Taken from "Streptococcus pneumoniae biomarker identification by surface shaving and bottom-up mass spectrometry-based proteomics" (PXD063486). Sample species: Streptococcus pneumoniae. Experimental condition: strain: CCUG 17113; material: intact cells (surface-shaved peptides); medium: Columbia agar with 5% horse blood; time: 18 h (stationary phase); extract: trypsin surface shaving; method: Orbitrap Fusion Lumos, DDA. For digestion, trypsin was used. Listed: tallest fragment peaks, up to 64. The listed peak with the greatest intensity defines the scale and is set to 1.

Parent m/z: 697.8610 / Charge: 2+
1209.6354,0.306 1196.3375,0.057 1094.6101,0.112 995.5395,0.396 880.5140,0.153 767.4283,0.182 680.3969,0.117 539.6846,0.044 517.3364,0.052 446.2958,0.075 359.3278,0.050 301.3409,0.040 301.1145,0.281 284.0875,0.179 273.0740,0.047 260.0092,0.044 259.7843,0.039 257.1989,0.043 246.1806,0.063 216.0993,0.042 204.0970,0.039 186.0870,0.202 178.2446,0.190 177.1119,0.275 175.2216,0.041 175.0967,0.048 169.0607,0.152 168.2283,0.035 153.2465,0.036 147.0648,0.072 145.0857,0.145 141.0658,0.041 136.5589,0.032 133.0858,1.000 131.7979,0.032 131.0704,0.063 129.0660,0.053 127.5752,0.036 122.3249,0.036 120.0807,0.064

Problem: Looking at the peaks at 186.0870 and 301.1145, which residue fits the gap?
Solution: A residue mass of 115.0269, that of aspartate (D), matches the observed gap of 115.0275.

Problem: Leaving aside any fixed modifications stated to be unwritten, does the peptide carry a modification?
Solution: No modifications to list.

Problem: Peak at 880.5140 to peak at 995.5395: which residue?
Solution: The separation is 115.0255, consistent with aspartate (D) at residue mass 115.0269.

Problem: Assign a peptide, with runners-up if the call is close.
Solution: GQDVDLSYASIVK
Match probability: 0.99

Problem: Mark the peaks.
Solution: 995.54: y9+, 1209.64: y11+, 301.11: b3+, 186.09: b2+, 767.43: y7+, 284.09: b3-NH3+, 880.51: y8+, 169.06: b2-NH3+, 680.40: y6+, 1094.61: y10+, 446.30: y4+, 246.18: y2+, 517.34: y5+

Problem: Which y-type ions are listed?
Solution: y2, y4, y5, y6, y7, y8, y9, y10 and y11.

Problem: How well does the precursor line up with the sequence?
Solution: The m/z should be 697.8617 in theory, so the error is -1.0 ppm.